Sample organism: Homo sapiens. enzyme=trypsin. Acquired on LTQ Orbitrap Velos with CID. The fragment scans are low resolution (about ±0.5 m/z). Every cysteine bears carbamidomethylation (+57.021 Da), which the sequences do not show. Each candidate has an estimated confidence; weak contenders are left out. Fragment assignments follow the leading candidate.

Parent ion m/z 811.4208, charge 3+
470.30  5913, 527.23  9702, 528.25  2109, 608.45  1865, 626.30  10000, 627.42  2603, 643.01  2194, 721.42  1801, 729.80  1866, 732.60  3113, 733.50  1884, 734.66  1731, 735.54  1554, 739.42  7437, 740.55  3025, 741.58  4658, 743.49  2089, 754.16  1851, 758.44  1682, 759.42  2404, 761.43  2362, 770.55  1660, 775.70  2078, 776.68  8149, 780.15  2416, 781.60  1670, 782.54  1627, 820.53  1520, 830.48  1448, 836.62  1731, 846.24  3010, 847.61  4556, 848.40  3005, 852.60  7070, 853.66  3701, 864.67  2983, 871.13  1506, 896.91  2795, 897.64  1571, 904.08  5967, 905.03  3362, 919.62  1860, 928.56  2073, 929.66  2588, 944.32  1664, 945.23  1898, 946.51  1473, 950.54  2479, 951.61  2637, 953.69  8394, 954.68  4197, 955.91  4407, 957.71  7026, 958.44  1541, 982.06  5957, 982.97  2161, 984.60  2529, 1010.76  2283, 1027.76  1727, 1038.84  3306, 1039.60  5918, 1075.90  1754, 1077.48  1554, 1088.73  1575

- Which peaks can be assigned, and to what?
  470.30: y4+, 527.23: y5+, 528.25: y5+ iso1, 626.30: y6+, 627.42: y6+ iso1, 721.42: y7-H2O+, 739.42: y7+, 740.55: y7+ iso1, 741.58: b14++, 761.43: b7+, 836.62: y16++, 847.61: b16++, 852.60: y8+, 853.66: y8+ iso1, 904.08: b17++, 950.54: y18++, 951.61: y9+, 953.69: b18++, 982.06: b19++, 1010.76: b20++

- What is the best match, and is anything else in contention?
  AM(+15.99)QDAEVSK(+4.03)SDIGEVILVGGMTR(+6.02) (99%)

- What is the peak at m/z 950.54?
  That peak, m/z 950.54, is y18++: the last 18 residues (EVSKSDIGEVILVGGMTR), charge 2+.

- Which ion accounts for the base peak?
  The peak at m/z 626.30 is the ion y6+, which here means the last 6 residues (VGGMTR), charge 1+.